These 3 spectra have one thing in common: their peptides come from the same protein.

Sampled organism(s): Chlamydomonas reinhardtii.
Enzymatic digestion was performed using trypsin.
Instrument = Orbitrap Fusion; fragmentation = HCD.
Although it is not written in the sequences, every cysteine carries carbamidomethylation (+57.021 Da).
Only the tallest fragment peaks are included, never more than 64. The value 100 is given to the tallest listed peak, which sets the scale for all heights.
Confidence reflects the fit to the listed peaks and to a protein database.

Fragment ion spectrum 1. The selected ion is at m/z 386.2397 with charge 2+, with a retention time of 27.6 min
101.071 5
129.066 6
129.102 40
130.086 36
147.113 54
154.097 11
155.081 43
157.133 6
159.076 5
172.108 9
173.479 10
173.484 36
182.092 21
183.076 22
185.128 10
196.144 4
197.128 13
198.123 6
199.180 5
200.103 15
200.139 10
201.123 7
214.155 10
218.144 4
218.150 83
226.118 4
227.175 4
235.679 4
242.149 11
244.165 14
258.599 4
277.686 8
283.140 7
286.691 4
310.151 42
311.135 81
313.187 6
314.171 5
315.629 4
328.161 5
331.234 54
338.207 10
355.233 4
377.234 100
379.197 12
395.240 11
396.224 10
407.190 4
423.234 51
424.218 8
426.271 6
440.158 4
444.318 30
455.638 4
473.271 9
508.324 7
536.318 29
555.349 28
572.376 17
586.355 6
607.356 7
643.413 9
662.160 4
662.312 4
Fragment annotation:
101.071 a1
129.102 y1-H2O
130.086 y1-NH3
147.113 y1
157.133 internal-LA-CO
172.108 a2
182.092 b2-H2O
183.076 b2-NH3
185.128 internal-LA
199.180 internal-IL-CO
200.103 b2
200.139 y2-H2O
201.123 y2-NH3
214.155 internal-QI-CO
218.150 y2
227.175 internal-IL
242.149 internal-QI
286.691 y5 2+
310.151 b3-H2O
311.135 b3-NH3
313.187 internal-AQI
328.161 b3
331.234 y3
355.233 internal-QIL
377.234 prec-H2O 2+
423.234 b4-H2O
424.218 b4-NH3
426.271 internal-AQIL
444.318 y4
536.318 b5-H2O
555.349 y5-NH3
572.376 y5
607.356 b6-H2O
643.413 y6
Top candidate: QAQILAK 99%

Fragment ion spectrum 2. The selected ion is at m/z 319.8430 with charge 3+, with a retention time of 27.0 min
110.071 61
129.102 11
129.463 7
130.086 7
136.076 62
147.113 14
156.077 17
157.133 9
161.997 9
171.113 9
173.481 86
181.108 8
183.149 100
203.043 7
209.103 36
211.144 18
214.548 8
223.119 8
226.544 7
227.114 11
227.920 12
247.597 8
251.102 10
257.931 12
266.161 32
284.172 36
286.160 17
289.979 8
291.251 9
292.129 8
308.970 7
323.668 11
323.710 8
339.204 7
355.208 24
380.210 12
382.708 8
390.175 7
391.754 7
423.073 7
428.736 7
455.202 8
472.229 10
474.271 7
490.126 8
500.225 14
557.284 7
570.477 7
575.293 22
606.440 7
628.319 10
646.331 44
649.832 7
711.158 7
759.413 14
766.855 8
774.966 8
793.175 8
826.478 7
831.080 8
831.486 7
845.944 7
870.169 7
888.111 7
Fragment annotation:
110.071 immonium H
129.102 y1-H2O
130.086 y1-NH3
136.076 immonium Y
147.113 y1
171.113 a2
266.161 y2-H2O
284.172 y2
286.160 y8 3+
292.129 internal-AGY
323.668 y6 2+
339.204 internal-PIAG
355.208 y3
380.210 y7 2+
428.736 y8 2+
575.293 y5
646.331 y6
759.413 y7
Top candidate: TPIAGYAHK 99%

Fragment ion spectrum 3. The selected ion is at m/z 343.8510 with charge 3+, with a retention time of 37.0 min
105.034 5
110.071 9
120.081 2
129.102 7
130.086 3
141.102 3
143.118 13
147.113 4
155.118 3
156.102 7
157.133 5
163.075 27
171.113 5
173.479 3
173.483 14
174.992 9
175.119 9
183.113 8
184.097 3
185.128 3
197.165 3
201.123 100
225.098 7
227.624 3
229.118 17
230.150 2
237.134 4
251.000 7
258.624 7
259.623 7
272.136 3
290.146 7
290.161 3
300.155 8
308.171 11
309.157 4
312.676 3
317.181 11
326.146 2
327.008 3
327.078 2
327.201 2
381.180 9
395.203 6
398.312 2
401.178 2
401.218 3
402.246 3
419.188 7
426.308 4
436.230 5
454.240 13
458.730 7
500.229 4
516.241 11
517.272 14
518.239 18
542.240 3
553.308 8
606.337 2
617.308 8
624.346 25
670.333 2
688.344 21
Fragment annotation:
110.071 immonium H
129.102 y1-H2O
130.086 y1-NH3
143.118 internal-AV-CO
147.113 y1
157.133 internal-IA-CO
171.113 internal-AV
185.128 internal-IA
201.123 a2
225.098 internal-HS
227.624 y4-CH4SO 2+
229.118 b2
230.150 y2-CH4SO
237.134 internal-VH
259.623 y4 2+
300.155 y5-H2O 2+
308.171 internal-AVH
309.157 y5 2+
317.181 y3-CH4SO
381.180 y3
395.203 internal-AVHS
401.218 y7 2+
454.240 y4-CH4SO
458.730 y8 2+
500.229 y4-H2O
518.239 y4
553.308 y5-CH4SO
617.308 y5
624.346 y6-CH4SO
670.333 y6-H2O
688.344 y6
Top candidate: IDIAVHSM[+15.9949]K 99%

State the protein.
Porphobilinogen deaminase, chloroplastic (CHLRE_16g663900v5, A8JFB1).

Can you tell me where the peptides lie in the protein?
IDIAVHSMK (116-124), QAQILAK (174-180), TPIAGYAHK (285-293).

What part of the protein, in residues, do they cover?
Out of 349 residues, 25; that is 7%.